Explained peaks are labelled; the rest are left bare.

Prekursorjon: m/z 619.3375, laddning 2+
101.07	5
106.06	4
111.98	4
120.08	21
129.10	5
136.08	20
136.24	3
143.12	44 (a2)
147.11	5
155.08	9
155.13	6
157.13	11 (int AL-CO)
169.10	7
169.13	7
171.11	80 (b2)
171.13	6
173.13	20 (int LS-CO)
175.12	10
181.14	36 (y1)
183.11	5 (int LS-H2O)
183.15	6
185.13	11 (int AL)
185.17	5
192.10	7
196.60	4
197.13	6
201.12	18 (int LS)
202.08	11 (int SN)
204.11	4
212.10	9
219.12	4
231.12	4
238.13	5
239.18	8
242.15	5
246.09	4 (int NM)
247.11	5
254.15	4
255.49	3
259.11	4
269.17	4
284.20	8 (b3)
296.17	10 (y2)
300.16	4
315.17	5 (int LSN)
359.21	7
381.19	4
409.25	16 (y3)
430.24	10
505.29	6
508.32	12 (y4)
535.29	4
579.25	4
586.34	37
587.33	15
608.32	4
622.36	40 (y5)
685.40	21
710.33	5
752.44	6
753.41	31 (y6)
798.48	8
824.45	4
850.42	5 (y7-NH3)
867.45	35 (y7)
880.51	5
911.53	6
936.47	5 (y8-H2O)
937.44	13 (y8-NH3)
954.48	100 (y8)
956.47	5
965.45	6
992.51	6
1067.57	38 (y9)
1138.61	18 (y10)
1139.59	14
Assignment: VALSNMNVIDR(+6.02)
Estimated confidence: 99%
Other candidates: none
Modified residues: a heavy SILAC label on R11
Elemental formula: C45[13C]6H90N16O17S
Calculated mass: 1236.6592 Da
Mass error: +1.0 ppm
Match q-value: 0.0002

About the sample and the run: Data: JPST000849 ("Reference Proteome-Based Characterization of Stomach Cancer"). The biological source of the sample is Homo sapiens. Sample conditions: strain: MKN-74; material: cells; health: stomach cancer; fraction: fraction 7. The proteins had been digested by trypsin. Tandem mass spectra were obtained on Q Exactive by means of HCD fragmentation.